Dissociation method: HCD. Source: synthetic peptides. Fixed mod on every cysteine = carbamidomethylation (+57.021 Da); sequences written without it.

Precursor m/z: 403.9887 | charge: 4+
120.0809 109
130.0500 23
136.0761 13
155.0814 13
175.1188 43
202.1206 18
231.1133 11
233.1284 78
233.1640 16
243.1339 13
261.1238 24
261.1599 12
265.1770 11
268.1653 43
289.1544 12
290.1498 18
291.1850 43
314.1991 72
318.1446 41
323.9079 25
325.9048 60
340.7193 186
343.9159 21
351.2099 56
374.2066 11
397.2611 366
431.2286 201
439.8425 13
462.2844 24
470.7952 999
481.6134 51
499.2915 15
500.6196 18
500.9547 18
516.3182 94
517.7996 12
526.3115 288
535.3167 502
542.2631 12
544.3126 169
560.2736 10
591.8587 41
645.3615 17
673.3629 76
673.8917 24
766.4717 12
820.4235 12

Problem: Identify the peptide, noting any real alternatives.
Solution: LGPYLEFLVLRHR 0.99

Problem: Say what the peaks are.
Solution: {"470.7952": "y7++", "535.3167": "y8++", "397.2611": "y6++", "431.2286": "b4+", "340.7193": "y5++", "544.3126": "b5+", "120.0809": "imm(F)", "516.3182": "a5+", "233.1284": "int. PY-CO", "314.1991": "y7+++", "481.6134": "y11+++", "175.1188": "y1+", "291.1850": "y4++", "268.1653": "b3+", "591.8587": "y9++", "318.1446": "int. GPY", "462.2844": "y7-NH3++", "261.1238": "int. PY", "500.9547": "y12+++ isotope", "500.6196": "y12+++", "233.1640": "int. FL-CO", "243.1339": "int. LE", "136.0761": "imm(Y)", "155.0814": "int. GP", "261.1599": "int. FL", "820.4235": "b7+", "265.1770": "y6+++", "374.2066": "int. PYL"}

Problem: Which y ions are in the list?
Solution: y1, y4, y5, y6, y7, y8, y9, y11 and y12.

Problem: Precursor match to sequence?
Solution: With a calculated m/z of 403.9885, the error comes to +0.5 ppm.

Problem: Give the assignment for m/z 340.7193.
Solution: The ion at m/z 340.7193 is y5++, corresponding to the last 5 residues (VLRHR), charge 2+.

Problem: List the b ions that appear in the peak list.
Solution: b3, b4, b5 and b7.